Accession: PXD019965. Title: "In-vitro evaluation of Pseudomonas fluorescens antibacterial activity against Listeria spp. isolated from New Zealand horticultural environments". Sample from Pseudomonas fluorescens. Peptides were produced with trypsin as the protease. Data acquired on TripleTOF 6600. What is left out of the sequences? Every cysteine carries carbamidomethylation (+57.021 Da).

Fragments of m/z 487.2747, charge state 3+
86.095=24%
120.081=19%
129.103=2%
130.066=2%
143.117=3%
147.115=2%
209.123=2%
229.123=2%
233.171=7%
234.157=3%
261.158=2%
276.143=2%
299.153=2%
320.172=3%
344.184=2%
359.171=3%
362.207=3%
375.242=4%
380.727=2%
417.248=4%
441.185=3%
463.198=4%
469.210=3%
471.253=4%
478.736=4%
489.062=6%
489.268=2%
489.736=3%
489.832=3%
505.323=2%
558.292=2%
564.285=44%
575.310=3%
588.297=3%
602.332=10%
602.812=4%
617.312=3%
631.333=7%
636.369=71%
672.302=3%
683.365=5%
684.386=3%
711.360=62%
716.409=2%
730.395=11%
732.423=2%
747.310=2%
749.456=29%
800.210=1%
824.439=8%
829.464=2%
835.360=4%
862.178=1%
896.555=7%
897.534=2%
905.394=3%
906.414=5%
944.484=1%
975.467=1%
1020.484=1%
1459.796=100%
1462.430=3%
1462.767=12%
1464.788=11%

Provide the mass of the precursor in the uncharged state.
1458.802 Da, found by subtracting 1.00728 from the m/z and multiplying the difference by 3.

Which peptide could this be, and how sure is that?
RYPFFIFQTLK, 98%

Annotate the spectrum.
86.095 [L/I immonium]; 120.081 [F immonium]; 129.103 [y1-H2O]; 147.115 [y1]; 261.158 [internal-FI]; 320.172 [b2]; 564.285 [b4]; 636.369 [y5]; 683.365 [a5]; 711.360 [b5]; 732.423 [y6-NH3]; 749.456 [y6]; 824.439 [b6]

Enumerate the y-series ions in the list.
y1, y5 and y6.

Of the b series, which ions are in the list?
b2, b4, b5 and b6.

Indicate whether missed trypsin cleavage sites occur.
No cut occurred after R1, so the count is 1.

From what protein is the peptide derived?
Type VI secretion system-associated protein TagF (PS938_05222, A0A5E7VIF4), residues 80 to 90; the same sequence is also encoded elsewhere (other genes: 4).